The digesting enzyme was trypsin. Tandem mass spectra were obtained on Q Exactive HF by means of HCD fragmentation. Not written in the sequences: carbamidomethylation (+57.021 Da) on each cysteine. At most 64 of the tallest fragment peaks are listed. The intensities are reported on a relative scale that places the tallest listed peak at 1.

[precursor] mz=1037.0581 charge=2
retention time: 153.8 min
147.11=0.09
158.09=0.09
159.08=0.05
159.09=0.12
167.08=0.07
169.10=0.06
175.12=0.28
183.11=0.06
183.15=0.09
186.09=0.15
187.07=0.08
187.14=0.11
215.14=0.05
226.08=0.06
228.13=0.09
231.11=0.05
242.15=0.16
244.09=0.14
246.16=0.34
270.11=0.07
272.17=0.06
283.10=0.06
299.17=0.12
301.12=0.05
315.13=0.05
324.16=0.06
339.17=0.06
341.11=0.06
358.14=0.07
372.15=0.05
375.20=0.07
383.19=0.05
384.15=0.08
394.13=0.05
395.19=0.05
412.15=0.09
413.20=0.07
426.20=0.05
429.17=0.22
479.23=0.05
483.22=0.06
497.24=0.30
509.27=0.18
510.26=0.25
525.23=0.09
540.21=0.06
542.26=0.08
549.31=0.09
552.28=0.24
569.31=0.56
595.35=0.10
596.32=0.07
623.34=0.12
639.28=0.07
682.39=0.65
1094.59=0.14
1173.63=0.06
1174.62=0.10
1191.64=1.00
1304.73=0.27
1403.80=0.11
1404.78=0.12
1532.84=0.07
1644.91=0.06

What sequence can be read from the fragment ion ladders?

The precursor at m/z 1037.0581 with charge 2+ has a neutral mass of 2072.102 Da.

y series, read from the C-terminus, starting from water plus a proton (19.018):
y1 175.12: +156.10 = R
y2 246.16: +71.04 = A
y3 375.20: +129.04 = E
y5 569.31: +194.11 = maybe P + P
y6 682.39: +113.08 = L/I
y 1094.59: +412.20 = unidentified residues
y 1191.64: +97.05 = P
y 1304.73: +113.09 = L/I
y 1403.80: +99.07 = V
MH+ minus the last y ion: 669.31 = unidentified residues

b series (read from the N-terminus; start 1.007, a proton):
b 244.09: +243.08 = a gap that fits D + Q, or E + N, or G + W (order open)
b 358.14: +114.05 = N
b 429.17: +71.03 = A
b 542.26: +113.09 = L/I

Given the precursor mass, the b ion at 542.26 and the y ion at 1403.80 break bonds that are 128.06 apart: Q

Together the steps give [243.08]NALQVLP[412.20]L[194.11]EAR, with each open stretch written as its mass. Any L could be I.

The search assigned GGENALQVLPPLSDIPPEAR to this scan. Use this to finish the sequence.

Gap 243.08 -> GGE (243.086)
Gap 412.20 -> PLSD (412.196)
Gap 194.11 -> PP (194.106)
Peptide mass: 2072.090 Da (calculated).

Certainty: 0.99
Identified fragments: y1-NH3 158.09, internal GE-CO 159.08, y1 175.12, internal NA 186.09, internal GE 187.07, b3-H2O 226.08, internal QV 228.13, internal LQ 242.15, b3 244.09, y2 246.16, internal GEN-H2O 283.10, internal NAL 299.17, internal GEN 301.12, internal ENA 315.13, internal PPE 324.16, b4-NH3 341.11, b4 358.14, internal GENA 372.15, y3 375.20, b5-NH3 412.15, internal PLSD 413.20, b5 429.17, internal PPLSD 510.26, b6-NH3 525.23, b6 542.26, y5-NH3 552.28, y5 569.31, internal PPLSDI 623.34, y6 682.39, y10 1094.59, y11-H2O 1173.63, y11-NH3 1174.62, y11 1191.64, y12 1304.73, y13 1403.80